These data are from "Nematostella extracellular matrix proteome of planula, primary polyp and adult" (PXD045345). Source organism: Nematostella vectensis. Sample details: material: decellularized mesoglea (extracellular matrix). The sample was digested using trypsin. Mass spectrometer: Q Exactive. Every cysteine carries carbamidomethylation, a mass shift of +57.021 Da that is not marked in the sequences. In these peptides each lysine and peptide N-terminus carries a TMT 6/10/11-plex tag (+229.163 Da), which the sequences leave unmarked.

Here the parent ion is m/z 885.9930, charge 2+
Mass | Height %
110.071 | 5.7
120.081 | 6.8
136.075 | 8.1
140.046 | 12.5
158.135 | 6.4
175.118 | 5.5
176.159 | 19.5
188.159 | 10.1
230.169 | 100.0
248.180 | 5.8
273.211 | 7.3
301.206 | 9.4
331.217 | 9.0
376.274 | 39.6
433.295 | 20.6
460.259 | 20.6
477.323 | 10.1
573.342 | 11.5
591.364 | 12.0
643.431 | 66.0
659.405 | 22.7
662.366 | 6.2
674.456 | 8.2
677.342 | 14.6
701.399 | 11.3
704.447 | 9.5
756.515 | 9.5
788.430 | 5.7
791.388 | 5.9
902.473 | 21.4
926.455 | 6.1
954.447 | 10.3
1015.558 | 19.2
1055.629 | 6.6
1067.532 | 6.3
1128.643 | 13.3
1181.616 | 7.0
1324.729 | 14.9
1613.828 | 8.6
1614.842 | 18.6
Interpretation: AGGFDNYILNTK - 99%
Chemical formula: C75[13C]8H129N17[15N]2O23
Calculated mass: 1769.9718 Da
Precursor error: -0.2 ppm
Intensity explained: 40%
Bond coverage: 8 of 11
Protein match: Large ribosomal subunit protein bL28m (NEMVEDRAFT_v1g100111, A7S0T2)
Organism: Nematostella vectensis
Precursor neutral mass: 1769.971 Da
Interpreted peaks: 120.081 [imm(F)], 136.075 [imm(Y)], 230.169 [whole tag], 273.211 [a1], 301.206 [b1], 376.274 [y1], 477.323 [y2], 591.364 [y3], 677.342 [b5], 704.447 [y4], 791.388 [b6], 926.455 [a7], 954.447 [b7], 1067.532 [b8]